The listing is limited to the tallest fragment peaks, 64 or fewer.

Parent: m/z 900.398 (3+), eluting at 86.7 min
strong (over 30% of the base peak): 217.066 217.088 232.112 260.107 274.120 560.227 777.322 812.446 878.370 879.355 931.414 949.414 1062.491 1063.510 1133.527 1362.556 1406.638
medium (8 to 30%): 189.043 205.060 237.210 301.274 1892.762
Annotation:
777.322,y6
878.370,y7
949.414,y8
1062.491,y9
1133.527,y10
1406.638,y12
260.107,b2
560.227,b4
1362.556,b12-H2O
232.112,a2
274.120,int(C[Carbamidomethyl]I)
Proposed peptides:
#1 C[Carbamidomethyl]VWNTGSSQC[Carbamidomethyl]ISWALATDEQEEK [90%]
Mods: carbamidomethylation on C1 and carbamidomethylation on C10 | Molecular formula: C113H171N31O42S2 | Intensity explained: 63% | Backbone bonds with an ion: 8 of 22 | Protein match: Attractin (ATRN, O75882) | Location: 666-688 | Taxon: Homo sapiens | Precursor neutral mass: 2698.172 Da

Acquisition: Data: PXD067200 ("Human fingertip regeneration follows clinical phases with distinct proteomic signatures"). The sample was obtained from Homo sapiens. The sample: material: wound fluid; clinical group: fingertip amputation wound; treatment: silicone finger cap. Proteolytic enzyme: trypsin. MS used: Q Exactive HF.